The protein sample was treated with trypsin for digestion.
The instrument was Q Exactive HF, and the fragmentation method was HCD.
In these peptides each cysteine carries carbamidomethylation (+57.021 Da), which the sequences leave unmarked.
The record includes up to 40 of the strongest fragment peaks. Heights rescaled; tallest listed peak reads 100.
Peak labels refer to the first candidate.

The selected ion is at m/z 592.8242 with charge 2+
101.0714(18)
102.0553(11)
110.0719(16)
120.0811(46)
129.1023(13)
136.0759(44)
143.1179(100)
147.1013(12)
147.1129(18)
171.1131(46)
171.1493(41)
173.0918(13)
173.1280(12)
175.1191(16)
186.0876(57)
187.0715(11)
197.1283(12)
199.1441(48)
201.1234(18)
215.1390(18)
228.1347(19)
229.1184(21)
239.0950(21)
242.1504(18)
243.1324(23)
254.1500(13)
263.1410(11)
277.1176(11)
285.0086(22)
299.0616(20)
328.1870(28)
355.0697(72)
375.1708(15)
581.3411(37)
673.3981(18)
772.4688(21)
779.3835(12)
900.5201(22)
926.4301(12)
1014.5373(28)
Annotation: a2 143.1179; internal-GGA 186.0876; b2 171.1131; Imm-F 120.0811; y5 581.3411; y10 1014.5373; b3 228.1347; y1 147.1129; Imm-H 110.0719; y1-H2O 129.1023
Best candidate: GIGGATFPTHVK
Conf.: low